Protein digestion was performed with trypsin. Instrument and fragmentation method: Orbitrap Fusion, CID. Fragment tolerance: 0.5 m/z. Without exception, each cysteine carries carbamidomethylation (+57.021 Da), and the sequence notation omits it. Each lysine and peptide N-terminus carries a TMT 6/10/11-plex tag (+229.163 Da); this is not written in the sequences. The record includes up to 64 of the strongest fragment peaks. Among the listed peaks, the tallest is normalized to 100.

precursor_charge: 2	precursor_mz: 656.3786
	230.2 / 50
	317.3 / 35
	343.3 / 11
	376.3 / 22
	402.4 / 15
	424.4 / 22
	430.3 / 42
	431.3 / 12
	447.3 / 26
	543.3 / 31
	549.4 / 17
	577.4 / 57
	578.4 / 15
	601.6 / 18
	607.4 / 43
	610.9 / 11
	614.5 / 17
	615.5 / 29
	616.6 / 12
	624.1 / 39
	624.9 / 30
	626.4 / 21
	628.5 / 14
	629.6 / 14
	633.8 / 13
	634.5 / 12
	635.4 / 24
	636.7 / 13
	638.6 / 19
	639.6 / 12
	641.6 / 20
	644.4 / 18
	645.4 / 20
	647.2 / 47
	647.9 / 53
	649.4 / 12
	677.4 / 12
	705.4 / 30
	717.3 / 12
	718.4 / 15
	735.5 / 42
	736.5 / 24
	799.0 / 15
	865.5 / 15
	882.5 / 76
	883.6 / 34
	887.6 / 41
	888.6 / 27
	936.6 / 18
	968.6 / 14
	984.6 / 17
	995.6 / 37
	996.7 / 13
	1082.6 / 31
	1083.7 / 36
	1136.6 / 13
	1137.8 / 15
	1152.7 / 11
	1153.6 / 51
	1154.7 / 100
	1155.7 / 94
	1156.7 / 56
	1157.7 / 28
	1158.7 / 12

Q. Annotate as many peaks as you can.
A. 376.3 is y1 +K | 447.3 is y2 +A | 607.4 is y3 +C | 735.5 is y4 +Q | 882.5 is y5 +F | 995.6 is y6 +L | 317.3 is b1 +S | 430.3 is b2 +L | 577.4 is b3 +F | 705.4 is b4 +Q | 865.5 is b5 +C | 936.6 is b6 +A | 718.4 is y4-NH3 | 402.4 is a2 | 549.4 is a3 | 647.2 is precursor-H2O(2+) | 431.3 is b2 13C | 578.4 is b3 13C | 736.5 is y4 13C | 883.6 is y5 13C | 996.7 is y6 13C

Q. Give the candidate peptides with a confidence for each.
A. SLFQCAK
Assignment confidence: very strong